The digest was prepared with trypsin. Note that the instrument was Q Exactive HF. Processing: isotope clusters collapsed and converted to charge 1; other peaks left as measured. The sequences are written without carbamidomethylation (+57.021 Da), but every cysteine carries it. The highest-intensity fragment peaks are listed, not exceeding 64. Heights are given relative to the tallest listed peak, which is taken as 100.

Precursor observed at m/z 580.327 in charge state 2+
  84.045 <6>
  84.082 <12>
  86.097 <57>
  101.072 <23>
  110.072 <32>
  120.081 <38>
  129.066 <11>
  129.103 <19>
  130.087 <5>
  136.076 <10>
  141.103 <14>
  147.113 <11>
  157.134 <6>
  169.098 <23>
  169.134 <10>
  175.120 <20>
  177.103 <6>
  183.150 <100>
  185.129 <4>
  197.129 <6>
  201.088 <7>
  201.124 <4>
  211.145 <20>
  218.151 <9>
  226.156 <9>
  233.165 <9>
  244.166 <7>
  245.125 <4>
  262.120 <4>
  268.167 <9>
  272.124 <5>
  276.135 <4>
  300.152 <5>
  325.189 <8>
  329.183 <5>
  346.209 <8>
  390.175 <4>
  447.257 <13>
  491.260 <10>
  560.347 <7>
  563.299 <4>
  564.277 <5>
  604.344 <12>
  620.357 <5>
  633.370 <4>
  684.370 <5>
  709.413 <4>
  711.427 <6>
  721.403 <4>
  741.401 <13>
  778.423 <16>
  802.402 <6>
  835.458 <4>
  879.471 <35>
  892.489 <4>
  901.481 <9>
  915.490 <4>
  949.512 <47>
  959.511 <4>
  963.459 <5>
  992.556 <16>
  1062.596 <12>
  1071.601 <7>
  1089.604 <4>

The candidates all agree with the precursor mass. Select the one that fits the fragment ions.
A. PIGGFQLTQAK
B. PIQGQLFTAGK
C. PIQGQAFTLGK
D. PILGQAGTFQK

PIGGFQLTQAK, labeled A. b and y ions that find a matching peak: 11 for A, 4 for B, 4 for C and 4 for D.

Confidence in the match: 99%
Annotation: Q-NH3 immonium 84.045 | K-NH3 immonium 84.082 | L/I immonium 86.097 | Q immonium 101.072 | F immonium 120.081 | y1-H2O 129.103 | y1-NH3 130.087 | y1 147.113 | a2 183.150 | y2-NH3 201.124 | b2 211.145 | y2 218.151 | internal GGF 262.120 | b3 268.167 | internal FQ 276.135 | b4 325.189 | y3-NH3 329.183 | y3 346.209 | internal GGFQ 390.175 | y4 447.257 | y5 560.347 | y8 892.489 | y9 949.512 | y10 1062.596